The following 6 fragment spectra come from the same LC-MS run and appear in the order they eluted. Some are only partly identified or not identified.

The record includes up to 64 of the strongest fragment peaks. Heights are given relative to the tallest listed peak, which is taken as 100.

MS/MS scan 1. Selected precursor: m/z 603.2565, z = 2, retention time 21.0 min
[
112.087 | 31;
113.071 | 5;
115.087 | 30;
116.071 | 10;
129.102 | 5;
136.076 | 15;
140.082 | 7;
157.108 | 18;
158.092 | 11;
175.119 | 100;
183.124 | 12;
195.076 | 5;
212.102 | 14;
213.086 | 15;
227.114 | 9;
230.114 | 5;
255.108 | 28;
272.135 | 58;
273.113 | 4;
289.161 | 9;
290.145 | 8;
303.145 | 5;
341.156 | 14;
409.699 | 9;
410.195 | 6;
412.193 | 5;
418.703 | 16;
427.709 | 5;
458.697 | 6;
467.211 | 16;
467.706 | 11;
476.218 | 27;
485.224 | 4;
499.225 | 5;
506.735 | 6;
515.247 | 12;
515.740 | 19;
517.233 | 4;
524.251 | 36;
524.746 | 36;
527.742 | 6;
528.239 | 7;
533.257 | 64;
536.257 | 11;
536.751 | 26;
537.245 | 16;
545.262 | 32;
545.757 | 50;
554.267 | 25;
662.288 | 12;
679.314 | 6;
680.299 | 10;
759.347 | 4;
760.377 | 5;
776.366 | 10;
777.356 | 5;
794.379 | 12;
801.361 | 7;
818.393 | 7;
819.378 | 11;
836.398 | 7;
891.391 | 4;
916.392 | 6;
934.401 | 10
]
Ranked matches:
  RDS(ph)ASYRDR - 95%
Modified residues: phosphorylation on S3 | Source protein: Probable ATP-dependent RNA helicase DDX17 (DDX17, Q92841) | Neutral mass: 1204.498 Da | Residues the ladder does not order: R1-D2, S3-R7
Annotation:
immonium R-NH3 112.09
immonium Y 136.08
y(1)-H2O 157.11
y(1)-NH3 158.09
y(1) 175.12
b(2)-NH3 255.11
b(2) 272.14
y(2) 290.15
b(3)-H3PO4 341.16
b(7)-H3PO4++ 409.70
b(4)-H3PO4 412.19
y(7)-H3PO4++ 418.70
b(8)-H3PO4++ 467.21
y(8)-H3PO4++ 476.22
b(5)-H3PO4 499.23
prec-H3PO4++ 554.27
b(6)-H3PO4 662.29
y(5)-NH3 679.31
b(7)-H3PO4 818.39
y(7)-H3PO4 836.40

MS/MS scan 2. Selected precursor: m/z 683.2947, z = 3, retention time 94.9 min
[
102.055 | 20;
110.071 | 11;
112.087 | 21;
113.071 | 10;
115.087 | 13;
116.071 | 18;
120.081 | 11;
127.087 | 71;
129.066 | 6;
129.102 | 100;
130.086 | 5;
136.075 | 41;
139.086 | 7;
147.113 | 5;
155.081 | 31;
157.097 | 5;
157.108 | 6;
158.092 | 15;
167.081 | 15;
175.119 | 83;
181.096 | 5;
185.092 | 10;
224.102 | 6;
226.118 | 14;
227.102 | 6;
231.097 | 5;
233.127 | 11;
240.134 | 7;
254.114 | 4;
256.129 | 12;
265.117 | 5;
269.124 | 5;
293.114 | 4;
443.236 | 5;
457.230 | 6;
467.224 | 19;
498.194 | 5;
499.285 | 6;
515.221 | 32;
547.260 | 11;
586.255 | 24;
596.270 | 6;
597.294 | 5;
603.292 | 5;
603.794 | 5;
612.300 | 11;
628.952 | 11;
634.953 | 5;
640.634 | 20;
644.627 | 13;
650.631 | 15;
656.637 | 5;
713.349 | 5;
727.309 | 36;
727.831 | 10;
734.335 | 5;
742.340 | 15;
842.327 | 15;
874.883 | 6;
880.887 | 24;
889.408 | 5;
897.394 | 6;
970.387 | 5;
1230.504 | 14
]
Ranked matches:
  GPSS(ph)PRRPYQDMEYER - 60%
  GPS(ph)SPRRPYQDMEYER - 40%
The peaks do not settle the modification site.
Source protein: Isoform 5 of RNA-binding protein 10 (RBM10, P98175-5) | Neutral mass: 2046.862 Da
Annotation for the first candidate:
immonium E 102.06
immonium R-NH3 112.09
a(2) 127.09
immonium Y 136.08
b(2) 155.08
internal-PS-CO 157.10
y(1)-H2O 157.11
y(1)-NH3 158.09
internal-PS-H2O 167.08
y(1) 175.12
internal-PS 185.09
b(3)-H2O 224.10
internal-EY-CO 265.12
internal-EY 293.11
y(3) 467.22
y(4) 596.27
b(11)-H3PO4++ 612.30
prec-H3PO4+++ 650.63
y(5) 727.31
b(13)-H3PO4++ 742.34
y(6) 842.33
b(8)-H2O 897.39
y(7) 970.39
y(9) 1230.50

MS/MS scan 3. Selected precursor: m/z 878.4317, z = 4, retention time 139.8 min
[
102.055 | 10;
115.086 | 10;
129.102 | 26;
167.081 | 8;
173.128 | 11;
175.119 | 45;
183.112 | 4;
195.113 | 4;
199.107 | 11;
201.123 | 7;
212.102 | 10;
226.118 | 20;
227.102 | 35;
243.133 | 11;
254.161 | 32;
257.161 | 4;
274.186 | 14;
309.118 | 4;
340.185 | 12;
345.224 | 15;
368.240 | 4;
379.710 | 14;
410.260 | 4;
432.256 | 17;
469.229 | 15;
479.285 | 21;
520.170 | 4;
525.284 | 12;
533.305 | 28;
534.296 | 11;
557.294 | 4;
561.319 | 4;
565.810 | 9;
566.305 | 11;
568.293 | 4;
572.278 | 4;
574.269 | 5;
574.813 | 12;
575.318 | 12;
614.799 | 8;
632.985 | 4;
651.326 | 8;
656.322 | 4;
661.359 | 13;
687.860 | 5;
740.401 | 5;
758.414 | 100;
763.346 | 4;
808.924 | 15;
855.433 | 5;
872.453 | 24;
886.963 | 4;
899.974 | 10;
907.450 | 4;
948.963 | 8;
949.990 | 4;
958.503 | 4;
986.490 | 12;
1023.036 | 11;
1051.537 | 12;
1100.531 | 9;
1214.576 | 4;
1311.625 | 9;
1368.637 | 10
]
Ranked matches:
  RPRS(ph)PGSNSKVPEIEVTVEGPNNNNPQTSAVR - 90%
Modified residues: phosphorylation on S4 | Source protein: General transcription factor II-I (GTF2I, P78347) | Neutral mass: 3509.698 Da | Residues the ladder does not order: R1-P2, S4-K10, V11-E15, T17-E19
Annotation:
immonium E 102.06
internal-VT-CO 173.13
y(1) 175.12
internal-VT-H2O 183.11
internal-PE-CO 199.11
internal-VT 201.12
internal-PN 212.10
internal-PQ 226.12
internal-PE 227.10
internal-EI 243.13
b(2) 254.16
y(2)-NH3 257.16
y(2) 274.19
internal-PEI 340.19
y(3) 345.22
y(7)++ 379.71
b(3) 410.26
y(4) 432.26
internal-PEIE 469.23
b(4)-H3PO4 479.29
b(10)-H3PO4++ 525.28
y(5) 533.31
internal-PEIEV 568.29
b(15)+++ 572.28
b(10)++ 574.27
b(11)-H3PO4++ 574.81
b(11)-H3PO4++ M+1 575.32
b(11)-H2O++ 614.80
y(12)++ 656.32
y(6) 661.36
b(13)-H3PO4++ 687.86
y(7)-H2O 740.40
y(7) 758.41
b(15)-H3PO4++ 808.92
y(8)-NH3 855.43
y(8) 872.45
b(16)++ 907.45
b(17)-H2O++ 948.96
b(18)-H3PO4++ 958.50
y(9) 986.49
b(19)-H3PO4++ 1023.04
b(20)-H3PO4++ 1051.54
y(10) 1100.53
y(11) 1214.58
y(12) 1311.63
y(13) 1368.64

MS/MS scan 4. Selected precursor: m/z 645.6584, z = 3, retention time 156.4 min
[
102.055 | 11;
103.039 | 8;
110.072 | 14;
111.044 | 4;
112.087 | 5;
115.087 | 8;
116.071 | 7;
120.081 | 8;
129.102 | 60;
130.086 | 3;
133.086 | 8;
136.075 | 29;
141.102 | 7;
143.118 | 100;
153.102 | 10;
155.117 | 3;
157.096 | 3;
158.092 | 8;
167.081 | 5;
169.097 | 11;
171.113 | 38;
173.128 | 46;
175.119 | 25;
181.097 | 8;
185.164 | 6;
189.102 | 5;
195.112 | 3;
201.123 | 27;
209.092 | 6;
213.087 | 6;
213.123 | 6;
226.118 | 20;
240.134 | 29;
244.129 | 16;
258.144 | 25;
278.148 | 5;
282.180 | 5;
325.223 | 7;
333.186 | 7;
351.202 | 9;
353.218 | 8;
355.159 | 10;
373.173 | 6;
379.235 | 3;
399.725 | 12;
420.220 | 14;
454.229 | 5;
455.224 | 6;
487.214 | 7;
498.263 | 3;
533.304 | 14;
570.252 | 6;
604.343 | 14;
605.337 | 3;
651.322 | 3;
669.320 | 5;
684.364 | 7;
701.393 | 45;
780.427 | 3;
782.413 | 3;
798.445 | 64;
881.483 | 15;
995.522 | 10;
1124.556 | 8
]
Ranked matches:
  GLSLVDKENT(ph)PPALSGTR - 99%
Modified residues: phosphorylation on T10 | Source protein: Ribonucleoside-diphosphate reductase subunit M2 (RRM2, P31350) | Neutral mass: 1933.953 Da | Residues the ladder does not order: G1-L2, L4-T10, G16-T17
Annotation:
immonium E 102.06
immonium R-NH3 112.09
internal-PA-CO 141.10
a(2) 143.12
b(2)-H2O 153.10
y(1)-NH3 158.09
internal-PA 169.10
b(2) 171.11
internal-LS-CO 173.13
y(1) 175.12
internal-PP 195.11
internal-LS 201.12
b(3)-H2O 240.13
internal-DK 244.13
b(3) 258.14
internal-PAL 282.18
y(3) 333.19
y(7)++ 351.20
b(4)-H2O 353.22
internal-DKE-H2O 355.16
internal-DKE 373.17
internal-PPAL 379.24
y(8)++ 399.73
y(4) 420.22
internal-DKEN 487.21
y(10)-H3PO4++ 498.26
y(5) 533.30
y(6) 604.34
y(7)-NH3 684.36
y(7) 701.39
y(8)-H2O 780.43
y(8) 798.45
y(9)-H3PO4 881.48
y(10)-H3PO4 995.52

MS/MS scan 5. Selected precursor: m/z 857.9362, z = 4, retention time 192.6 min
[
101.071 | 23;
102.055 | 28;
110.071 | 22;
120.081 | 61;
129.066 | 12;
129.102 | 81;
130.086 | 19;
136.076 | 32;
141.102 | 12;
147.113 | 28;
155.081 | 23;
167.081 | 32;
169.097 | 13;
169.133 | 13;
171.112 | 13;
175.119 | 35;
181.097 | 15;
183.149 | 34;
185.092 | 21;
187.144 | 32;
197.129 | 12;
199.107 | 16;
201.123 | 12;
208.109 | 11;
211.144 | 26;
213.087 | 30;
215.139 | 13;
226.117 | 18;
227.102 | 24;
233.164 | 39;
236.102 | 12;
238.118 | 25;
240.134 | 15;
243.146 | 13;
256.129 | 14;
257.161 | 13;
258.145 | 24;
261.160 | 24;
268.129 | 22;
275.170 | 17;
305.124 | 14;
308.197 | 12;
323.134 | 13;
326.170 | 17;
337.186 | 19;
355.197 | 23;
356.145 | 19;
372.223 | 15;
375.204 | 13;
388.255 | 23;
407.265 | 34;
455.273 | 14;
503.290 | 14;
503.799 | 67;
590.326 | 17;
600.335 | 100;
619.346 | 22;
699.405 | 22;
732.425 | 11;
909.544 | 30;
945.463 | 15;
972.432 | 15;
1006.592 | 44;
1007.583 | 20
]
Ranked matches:
  FLNKSPEEPST(ph)PGTVVSSPSISTPPIVPDIQK - 35%
  FLNKSPEEPS(ph)TPGTVVSSPSISTPPIVPDIQK - 20%
  FLNKSPEEPSTPGTVVSS(ph)PSISTPPIVPDIQK - 15%
The peaks do not settle the modification site.
Neutral mass: 3427.716 Da
Annotation for the first candidate:
immonium Q 101.07
immonium E 102.06
immonium F 120.08
y(1)-H2O 129.10
y(1)-NH3 130.09
y(1) 147.11
a(2) 233.16
internal-PGT-H2O 238.12
b(2)-H2O 243.15
internal-PGT 256.13
y(2)-H2O 257.16
y(2)-NH3 258.15
b(2) 261.16
y(2) 275.17
internal-PPI 308.20
internal-PDI 326.17
internal-PGTV 355.20
internal-PEE 356.15
b(3) 375.20
y(3) 388.26
internal-PPIV 407.27
y(8)++ 455.27
b(4) 503.29
y(9)++ 503.80
b(5) 590.33
y(5) 600.34
internal-PPIVPD 619.35
y(6) 699.41
y(8) 909.54
b(8) 945.46
y(9) 1006.59

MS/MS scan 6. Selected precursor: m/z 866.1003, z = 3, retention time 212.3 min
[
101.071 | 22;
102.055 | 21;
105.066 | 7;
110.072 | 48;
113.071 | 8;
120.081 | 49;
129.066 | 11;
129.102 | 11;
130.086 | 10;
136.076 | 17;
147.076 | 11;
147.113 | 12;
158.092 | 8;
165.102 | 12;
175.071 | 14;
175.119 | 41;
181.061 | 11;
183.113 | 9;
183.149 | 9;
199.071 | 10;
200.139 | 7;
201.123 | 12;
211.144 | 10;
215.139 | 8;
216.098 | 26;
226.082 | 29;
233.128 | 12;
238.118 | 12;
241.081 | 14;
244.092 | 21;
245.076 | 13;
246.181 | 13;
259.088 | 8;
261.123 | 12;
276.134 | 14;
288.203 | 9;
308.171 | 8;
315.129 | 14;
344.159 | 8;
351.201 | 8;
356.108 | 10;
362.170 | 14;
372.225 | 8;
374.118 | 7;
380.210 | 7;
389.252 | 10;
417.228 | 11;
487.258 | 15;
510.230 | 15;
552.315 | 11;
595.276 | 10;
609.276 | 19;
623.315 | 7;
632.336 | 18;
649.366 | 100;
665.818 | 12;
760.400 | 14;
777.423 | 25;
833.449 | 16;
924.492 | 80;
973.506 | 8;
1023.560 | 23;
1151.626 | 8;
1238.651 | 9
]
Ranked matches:
  SSSAPLIHGLS(ph)DLSQVFQPYTLR - 70%
  SSS(ph)APLIHGLSDLSQVFQPYTLR - 25%
The peaks do not settle the modification site.
Source protein: PABIR family member 2 (PABIR2, Q7Z309) | Neutral mass: 2595.279 Da
Annotation for the first candidate:
immonium Q 101.07
immonium H 110.07
immonium F 120.08
immonium Y 136.08
a(2) 147.08
y(1)-NH3 158.09
b(2) 175.07
y(1) 175.12
internal-LS-H2O 183.11
internal-PL-CO 183.15
internal-LS 201.12
internal-PL 211.14
internal-TL 215.14
internal-SQ 216.10
internal-PY-CO 233.13
b(3)-H2O 244.09
internal-PY 261.12
internal-FQ 276.13
y(2) 288.20
internal-IHG 308.17
b(4)-H2O 315.13
internal-PYT-H2O 344.16
internal-PYT 362.17
y(3)-NH3 372.23
y(6)-H2O++ 380.21
y(3) 389.25
y(4) 552.32
y(5)-NH3 632.34
y(5) 649.37
y(6)-NH3 760.40
y(6) 777.42
y(7) 924.49
y(8) 1023.56
y(9) 1151.63
y(10) 1238.65

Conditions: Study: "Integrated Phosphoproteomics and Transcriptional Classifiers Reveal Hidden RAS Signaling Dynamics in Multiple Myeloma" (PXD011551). In terms of species, the sample is from Homo sapiens. Phosphoproteomics of human multiple myeloma cell lines to study RAS-related signaling. Here two lines, MM.1S and AMO-1, are profiled in three biological replicates each, label-free. Cells lysed in guanidine HCl, trypsin digested, desalted on C18, phosphopeptides enriched by Fe3+-IMAC; nanoLC 3.5 h gradient on C18, Q Exactive Plus, data-dependent HCD, label-free. The sample: health: multiple myeloma; strain: MM.1S; extract: phosphopeptide enrichment (Fe3+-IMAC). Proteins were cut into peptides with trypsin. Fragmentation by HCD; spectra measured on Q Exactive Plus.